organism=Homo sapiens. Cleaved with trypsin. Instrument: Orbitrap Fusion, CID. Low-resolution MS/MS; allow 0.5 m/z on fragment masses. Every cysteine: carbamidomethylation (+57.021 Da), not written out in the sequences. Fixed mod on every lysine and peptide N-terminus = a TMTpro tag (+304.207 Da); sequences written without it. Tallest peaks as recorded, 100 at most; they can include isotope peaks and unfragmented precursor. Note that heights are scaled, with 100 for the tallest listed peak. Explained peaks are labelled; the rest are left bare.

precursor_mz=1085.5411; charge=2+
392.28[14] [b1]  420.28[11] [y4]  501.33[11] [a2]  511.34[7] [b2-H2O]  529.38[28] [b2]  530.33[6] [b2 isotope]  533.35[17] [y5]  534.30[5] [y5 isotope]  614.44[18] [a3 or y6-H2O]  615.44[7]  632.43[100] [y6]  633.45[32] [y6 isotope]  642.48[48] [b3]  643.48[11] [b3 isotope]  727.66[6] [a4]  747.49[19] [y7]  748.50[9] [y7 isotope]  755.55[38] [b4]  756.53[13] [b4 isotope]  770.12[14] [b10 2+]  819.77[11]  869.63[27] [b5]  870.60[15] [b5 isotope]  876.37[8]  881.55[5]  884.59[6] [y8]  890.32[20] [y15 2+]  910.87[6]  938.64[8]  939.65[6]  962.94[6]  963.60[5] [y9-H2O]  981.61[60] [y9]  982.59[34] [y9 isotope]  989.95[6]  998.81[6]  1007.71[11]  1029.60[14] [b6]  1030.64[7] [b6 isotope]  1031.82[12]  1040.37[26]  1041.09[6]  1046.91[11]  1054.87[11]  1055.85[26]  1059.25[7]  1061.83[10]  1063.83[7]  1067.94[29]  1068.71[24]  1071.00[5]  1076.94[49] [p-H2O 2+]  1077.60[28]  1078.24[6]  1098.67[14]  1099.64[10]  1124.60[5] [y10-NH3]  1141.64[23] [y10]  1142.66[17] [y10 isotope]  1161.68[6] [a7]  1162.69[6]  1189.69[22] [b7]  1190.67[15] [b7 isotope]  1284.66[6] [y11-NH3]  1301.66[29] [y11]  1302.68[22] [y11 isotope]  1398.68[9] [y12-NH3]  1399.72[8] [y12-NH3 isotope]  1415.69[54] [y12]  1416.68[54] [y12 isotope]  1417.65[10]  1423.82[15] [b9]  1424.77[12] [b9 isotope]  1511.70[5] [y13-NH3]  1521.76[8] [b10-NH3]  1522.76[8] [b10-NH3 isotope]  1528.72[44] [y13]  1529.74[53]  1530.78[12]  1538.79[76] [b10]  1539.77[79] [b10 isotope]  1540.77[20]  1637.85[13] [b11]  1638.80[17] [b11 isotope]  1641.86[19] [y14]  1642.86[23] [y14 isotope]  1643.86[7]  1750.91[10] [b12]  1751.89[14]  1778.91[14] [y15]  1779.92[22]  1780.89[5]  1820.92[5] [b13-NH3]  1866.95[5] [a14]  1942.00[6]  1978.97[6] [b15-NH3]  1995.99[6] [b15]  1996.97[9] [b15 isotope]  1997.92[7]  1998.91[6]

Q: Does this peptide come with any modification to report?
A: No reportable modification.

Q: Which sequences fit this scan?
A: SHLLNCCPHDVLSGTR
Estimated probability: 99%

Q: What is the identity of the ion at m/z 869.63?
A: At m/z 869.63 the ion is b5, which denotes the first 5 residues (SHLLN), charge 1+.

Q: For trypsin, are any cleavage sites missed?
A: None were missed.

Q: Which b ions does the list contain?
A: b1, b2, b3, b4, b5, b6, b7, b9, b10, b11, b12 and b15.

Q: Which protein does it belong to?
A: Putative RNA-binding protein Luc7-like 2 (LUC7L2, Q9Y383), residues 38 to 53.